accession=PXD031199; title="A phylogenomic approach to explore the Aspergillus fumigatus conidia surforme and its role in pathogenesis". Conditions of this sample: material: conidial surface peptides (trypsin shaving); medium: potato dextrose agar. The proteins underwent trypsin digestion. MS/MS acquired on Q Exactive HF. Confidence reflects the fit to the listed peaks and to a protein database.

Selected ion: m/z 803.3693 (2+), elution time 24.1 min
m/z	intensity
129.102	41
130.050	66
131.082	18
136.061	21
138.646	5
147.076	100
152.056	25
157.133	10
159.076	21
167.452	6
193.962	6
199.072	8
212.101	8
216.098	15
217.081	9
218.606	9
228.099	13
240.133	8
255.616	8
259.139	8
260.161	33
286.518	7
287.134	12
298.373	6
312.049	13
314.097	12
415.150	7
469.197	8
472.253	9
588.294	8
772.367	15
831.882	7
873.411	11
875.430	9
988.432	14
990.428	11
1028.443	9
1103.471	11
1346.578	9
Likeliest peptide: SAGAKGDGQTDDTAAIQ (very strong, 99%)
Chemical formula: C63H104N20O29; Matched intensity: 58%; Bonds covered: 10 of 16; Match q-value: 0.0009; Neutral mass: 1604.724 Da
Marked peaks:
129.102	41	unknown
130.050	66	y1-NH3
131.082	18	a2
136.061	21	unknown
138.646	5	unknown
147.076	100	y1
152.056	25	unknown
157.133	10	unknown
159.076	21	b2
167.452	6	unknown
193.962	6	unknown
199.072	8	int(TD-H2O)
212.101	8	unknown
216.098	15	b3
217.081	9	int(TD)
218.606	9	unknown
228.099	13	unknown
240.133	8	unknown
255.616	8	unknown
259.139	8	a4
260.161	33	y2
286.518	7	unknown
287.134	12	b4
298.373	6	unknown
312.049	13	unknown
314.097	12	unknown
415.150	7	unknown
469.197	8	unknown
472.253	9	b6
588.294	8	unknown
772.367	15	b9
831.882	7	unknown
873.411	11	b10
875.430	9	unknown
988.432	14	b11
990.428	11	unknown
1028.443	9	unknown
1103.471	11	b12
1346.578	9	b15